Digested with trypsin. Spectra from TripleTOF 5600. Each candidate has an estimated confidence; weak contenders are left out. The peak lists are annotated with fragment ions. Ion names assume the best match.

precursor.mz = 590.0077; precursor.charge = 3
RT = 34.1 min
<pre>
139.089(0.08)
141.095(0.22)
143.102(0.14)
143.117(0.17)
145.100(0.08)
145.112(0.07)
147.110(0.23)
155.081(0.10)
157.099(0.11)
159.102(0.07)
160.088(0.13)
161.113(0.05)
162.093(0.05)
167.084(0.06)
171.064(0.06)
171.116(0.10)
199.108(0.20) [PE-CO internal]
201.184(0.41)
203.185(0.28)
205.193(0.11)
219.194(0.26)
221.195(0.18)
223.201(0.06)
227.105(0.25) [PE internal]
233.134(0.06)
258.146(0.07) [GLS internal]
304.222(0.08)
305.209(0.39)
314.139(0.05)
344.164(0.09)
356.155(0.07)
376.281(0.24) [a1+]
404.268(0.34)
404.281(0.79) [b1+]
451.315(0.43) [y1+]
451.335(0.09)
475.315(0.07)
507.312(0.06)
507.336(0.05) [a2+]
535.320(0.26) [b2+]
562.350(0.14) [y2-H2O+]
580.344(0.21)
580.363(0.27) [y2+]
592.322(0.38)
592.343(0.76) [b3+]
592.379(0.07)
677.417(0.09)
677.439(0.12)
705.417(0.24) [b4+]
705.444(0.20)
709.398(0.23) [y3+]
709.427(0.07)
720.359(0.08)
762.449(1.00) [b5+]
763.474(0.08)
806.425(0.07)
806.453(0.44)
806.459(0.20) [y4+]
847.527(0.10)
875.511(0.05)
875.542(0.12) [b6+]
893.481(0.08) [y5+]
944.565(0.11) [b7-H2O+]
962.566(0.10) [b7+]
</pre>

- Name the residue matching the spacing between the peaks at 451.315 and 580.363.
  Subtraction gives 129.048, which matches the residue mass of glutamate (E) (129.043).

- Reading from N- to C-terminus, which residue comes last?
  Lysine [K].

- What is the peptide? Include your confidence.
  [iTRAQ8plex]-VMGLGLSPEEK[iTRAQ8plex]
How sure: high, 99%

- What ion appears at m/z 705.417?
  m/z 705.417 is assigned as b4+, that is, the first 4 residues (VMGL), charge 1+.

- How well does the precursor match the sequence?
  The expected m/z is 590.0093, making the error -2.8 ppm.